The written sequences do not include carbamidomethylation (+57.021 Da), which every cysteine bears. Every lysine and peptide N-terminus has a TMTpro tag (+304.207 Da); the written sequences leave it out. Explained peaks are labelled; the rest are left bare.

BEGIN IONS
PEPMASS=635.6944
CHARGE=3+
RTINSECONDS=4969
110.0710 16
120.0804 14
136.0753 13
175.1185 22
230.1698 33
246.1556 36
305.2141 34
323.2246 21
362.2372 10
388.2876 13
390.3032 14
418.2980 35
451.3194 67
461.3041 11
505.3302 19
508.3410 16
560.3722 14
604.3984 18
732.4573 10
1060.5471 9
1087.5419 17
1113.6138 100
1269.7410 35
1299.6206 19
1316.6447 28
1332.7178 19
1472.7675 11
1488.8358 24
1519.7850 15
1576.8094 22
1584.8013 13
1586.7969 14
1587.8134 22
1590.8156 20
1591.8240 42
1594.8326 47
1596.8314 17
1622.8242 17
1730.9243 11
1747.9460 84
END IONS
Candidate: no reliable match

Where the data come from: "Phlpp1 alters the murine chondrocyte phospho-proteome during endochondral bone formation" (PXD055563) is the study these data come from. The biological material was derived from Mus musculus. The sample: material: chondrocytes; extract: total protein (unenriched); fraction: 09. Cleaved with trypsin. Acquisition was done on Orbitrap Fusion Lumos.